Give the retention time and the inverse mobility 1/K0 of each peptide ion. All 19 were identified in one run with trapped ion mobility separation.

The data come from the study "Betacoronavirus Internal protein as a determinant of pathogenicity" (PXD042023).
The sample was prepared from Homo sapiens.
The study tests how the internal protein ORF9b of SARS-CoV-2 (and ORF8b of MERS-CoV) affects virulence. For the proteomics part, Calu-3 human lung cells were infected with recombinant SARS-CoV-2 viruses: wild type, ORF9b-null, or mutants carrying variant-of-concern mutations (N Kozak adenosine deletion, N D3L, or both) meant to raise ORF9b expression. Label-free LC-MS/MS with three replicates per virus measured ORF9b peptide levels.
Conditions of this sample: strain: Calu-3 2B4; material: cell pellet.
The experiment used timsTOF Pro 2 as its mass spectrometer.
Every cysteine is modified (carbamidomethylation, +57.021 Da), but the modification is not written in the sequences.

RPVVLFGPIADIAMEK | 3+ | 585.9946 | 46.3 min | 0.919
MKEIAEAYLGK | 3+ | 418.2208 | 25.3 min | 0.794
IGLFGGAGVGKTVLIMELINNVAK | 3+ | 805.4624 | 55.0 min | 1.074
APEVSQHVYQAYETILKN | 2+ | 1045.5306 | 39.9 min | 1.208
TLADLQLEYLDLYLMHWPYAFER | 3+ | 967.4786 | 57.9 min | 1.035
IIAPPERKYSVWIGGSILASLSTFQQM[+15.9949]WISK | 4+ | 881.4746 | 54.6 min | 1.132
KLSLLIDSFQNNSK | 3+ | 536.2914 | 37.9 min | 0.800
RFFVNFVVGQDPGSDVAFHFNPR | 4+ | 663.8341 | 45.9 min | 0.940
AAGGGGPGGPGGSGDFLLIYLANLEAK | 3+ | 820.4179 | 55.0 min | 1.050
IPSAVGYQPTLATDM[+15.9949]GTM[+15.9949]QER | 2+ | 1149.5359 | 33.8 min | 1.225
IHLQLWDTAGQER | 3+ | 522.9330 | 35.7 min | 0.775
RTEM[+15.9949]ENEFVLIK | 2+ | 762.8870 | 29.5 min | 1.047
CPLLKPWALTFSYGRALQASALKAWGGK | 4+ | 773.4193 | 50.0 min | 1.026
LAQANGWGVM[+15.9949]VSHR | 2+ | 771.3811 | 23.5 min | 1.087
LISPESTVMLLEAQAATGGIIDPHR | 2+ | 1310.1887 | 52.2 min | 1.501
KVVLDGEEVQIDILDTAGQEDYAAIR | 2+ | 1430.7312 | 47.3 min | 1.449
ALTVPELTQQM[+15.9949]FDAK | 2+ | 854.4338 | 40.0 min | 1.108
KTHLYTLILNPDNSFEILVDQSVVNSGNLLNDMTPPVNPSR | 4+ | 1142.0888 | 55.3 min | 1.090
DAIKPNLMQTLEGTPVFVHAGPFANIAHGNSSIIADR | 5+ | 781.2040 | 49.2 min | 1.037